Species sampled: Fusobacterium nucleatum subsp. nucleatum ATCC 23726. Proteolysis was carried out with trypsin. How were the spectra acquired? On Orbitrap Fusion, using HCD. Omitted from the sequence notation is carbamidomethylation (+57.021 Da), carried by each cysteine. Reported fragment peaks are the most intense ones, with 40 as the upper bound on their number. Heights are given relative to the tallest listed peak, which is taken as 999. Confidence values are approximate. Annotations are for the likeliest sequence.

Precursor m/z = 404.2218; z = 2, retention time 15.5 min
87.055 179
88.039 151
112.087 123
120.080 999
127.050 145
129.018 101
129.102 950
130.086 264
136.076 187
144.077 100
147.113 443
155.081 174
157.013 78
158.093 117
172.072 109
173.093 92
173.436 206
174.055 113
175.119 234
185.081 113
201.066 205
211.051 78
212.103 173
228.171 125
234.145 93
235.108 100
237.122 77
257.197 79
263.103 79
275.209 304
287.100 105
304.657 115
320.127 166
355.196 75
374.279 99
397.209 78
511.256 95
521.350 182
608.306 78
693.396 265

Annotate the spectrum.
147.11 = y1 +K, 275.21 = y2 +K, 374.28 = y3 +V, 521.35 = y4 +F, 693.40 = y6 +GD, 172.07 = b2 +NG, 287.10 = b3 +D, 129.10 = y1-H2O, 130.09 = y1-NH3, 257.20 = y2-H2O, 87.06 = a1, 144.08 = a2, 228.17 = int(VK), 235.11 = int(DF-CO), 263.10 = int(DF), 320.13 = int(GDF), 88.04 = immonium D, 120.08 = immonium F

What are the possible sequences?
NGDFVKK
Chance of being right: 0.99
Alternative assignments: nothing close

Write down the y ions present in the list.
y1, y2, y3, y4 and y6.

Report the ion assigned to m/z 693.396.
Ion y6 is the peak at m/z 693.396: the last 6 residues (GDFVKK), charge 1+.

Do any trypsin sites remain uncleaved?
It contains 1, located after K6.

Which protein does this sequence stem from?
Efflux transporter, RND family, MFP subunit (HMPREF0397_1343, D5RDQ8), residues 83 to 89.